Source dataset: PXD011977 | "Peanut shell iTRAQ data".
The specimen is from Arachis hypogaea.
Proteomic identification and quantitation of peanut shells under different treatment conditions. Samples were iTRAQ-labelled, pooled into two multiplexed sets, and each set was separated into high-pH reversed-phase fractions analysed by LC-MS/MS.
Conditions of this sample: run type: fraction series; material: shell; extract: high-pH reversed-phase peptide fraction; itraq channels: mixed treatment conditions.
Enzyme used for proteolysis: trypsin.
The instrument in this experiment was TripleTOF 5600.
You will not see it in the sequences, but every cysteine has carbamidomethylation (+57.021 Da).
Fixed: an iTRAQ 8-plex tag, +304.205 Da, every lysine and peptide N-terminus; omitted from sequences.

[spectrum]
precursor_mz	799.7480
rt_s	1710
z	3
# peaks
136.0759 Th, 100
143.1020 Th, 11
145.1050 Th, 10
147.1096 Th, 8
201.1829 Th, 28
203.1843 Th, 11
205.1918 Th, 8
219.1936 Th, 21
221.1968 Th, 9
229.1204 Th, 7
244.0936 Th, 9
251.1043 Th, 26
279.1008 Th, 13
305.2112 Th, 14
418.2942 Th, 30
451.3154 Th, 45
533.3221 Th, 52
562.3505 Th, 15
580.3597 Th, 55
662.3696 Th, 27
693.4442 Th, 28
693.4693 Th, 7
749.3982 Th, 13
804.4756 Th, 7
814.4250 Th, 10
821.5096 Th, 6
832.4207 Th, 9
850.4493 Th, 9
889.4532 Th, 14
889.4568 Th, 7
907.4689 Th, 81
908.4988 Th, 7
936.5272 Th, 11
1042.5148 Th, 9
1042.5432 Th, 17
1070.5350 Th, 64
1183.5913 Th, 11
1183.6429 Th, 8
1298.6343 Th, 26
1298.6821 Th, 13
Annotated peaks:
* 136.0759 = imm Y
* 244.0936 = internal DQ
* 305.2112 = cleaved tag
* 418.2942 = b1
* 451.3154 = y1
* 533.3221 = b2
* 562.3505 = y2-18
* 580.3597 = y2
* 662.3696 = b3
* 693.4442 = y3
* 749.3982 = b4
* 804.4756 = y4-17
* 821.5096 = y4
* 832.4207 = b5-18
* 850.4493 = b5
* 889.4568 = b6-18
* 907.4689 = b6
* 936.5272 = y5
* 1070.5350 = b7
* 1183.5913 = b8
* 1298.6343 = b9
Peptide matches: {"LDESTGYIDYDQLEK": "high, 99%"}
Modifications: only the fixed ones | Error: +0.5 ppm | Matched intensity: 72% | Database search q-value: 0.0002 | From protein: Serine hydroxymethyltransferase (Ahy_A07g036655, A0A445CGM8) | Protein positions: 194-208 | Species: Arachis hypogaea | Order not shown by the fragments: none